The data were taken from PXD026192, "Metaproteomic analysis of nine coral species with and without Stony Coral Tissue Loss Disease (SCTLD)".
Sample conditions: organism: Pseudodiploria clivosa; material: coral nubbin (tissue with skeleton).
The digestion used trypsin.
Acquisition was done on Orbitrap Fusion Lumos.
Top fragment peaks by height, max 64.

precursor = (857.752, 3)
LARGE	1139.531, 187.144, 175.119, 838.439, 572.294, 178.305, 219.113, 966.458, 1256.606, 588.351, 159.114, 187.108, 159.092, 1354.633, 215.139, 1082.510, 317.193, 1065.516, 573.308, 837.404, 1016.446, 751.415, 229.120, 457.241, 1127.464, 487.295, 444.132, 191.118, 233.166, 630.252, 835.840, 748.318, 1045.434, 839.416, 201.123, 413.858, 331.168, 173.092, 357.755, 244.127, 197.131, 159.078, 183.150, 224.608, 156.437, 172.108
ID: SVGSSMAQLLTAASQGN(+0.98)ESYTGIAAR
Est. probability: 85%
Runners-up: none
Modifications: deamidation on N17
Calculated mass: 2570.2282 Da
Share of listed intensity explained: 37%
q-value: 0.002
Observed mass: 2570.234 Da
Fragment annotation: 1139.531 is y11, 175.119 is y1, 838.439 is y8, 588.351 is y6, 159.114 is a2, 187.108 is b2, 1354.633 is y13, 1082.510 is y10, 317.193 is y3, 751.415 is y7, 487.295 is y5, 748.318 is b8, 244.127 is b3